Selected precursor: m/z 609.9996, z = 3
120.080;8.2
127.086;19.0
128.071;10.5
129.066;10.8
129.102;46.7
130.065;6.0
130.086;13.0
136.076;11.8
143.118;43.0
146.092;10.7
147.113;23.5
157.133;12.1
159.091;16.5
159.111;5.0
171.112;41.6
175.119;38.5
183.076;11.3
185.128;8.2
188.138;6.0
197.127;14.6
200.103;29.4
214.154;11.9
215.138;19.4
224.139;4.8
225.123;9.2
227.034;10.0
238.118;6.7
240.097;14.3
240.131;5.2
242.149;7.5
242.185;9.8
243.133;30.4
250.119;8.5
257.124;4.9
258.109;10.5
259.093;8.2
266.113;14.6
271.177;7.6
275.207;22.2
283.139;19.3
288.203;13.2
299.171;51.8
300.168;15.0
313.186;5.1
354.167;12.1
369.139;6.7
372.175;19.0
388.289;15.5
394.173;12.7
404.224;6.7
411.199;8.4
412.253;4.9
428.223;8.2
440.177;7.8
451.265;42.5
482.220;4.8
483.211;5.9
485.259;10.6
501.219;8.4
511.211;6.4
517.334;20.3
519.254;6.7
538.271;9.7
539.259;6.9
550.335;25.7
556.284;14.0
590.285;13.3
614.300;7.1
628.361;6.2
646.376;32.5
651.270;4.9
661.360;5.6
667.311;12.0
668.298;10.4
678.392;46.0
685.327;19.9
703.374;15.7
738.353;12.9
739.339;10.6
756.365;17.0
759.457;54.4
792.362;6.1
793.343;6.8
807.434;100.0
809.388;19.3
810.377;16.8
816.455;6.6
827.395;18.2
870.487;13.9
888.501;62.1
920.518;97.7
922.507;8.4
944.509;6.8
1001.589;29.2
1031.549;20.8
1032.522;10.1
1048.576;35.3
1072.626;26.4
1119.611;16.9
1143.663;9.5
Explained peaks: 147.113 [y1], 275.207 [y2], 388.289 [y3], 517.334 [y4], 646.376 [y5], 759.457 [y6], 888.501 [y7], 1001.589 [y8], 1072.626 [y9], 1143.663 [y10], 300.168 [b2], 428.223 [b3], 556.284 [b4], 685.327 [b5], 756.365 [b6], 827.395 [b7], 129.102 [y1-H2O], 130.086 [y1-NH3], 628.361 [y5-H2O], 870.487 [y7-H2O], 283.139 [b2-NH3], 411.199 [b3-NH3], 538.271 [b4-H2O], 539.259 [b4-NH3], 667.311 [b5-H2O], 668.298 [b5-NH3], 738.353 [b6-H2O], 739.339 [b6-NH3], 809.388 [b7-H2O], 810.377 [b7-NH3], 354.167 [internal ELE-H2O], 372.175 [internal ELE], 485.259 [internal LELE], 501.219 [internal ELEE]
Assignment: (+43.01)-QKQQEAALELEELKK, leaning; QK(+43.01)QQEAALELEELKK, doubtful
The site of the modification is ambiguous.
Neutral mass: 1826.977 Da

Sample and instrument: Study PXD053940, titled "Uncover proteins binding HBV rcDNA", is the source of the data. Sample from Homo sapiens. Conditions of this sample: strain: HepG2-NTCP-K7; material: cell extract; time: 5 min; extract: streptavidin bead pull-down, urea elution. Proteins were subjected to digestion with trypsin. Spectra were acquired by HCD fragmentation; the instrument was Orbitrap Exploris 480.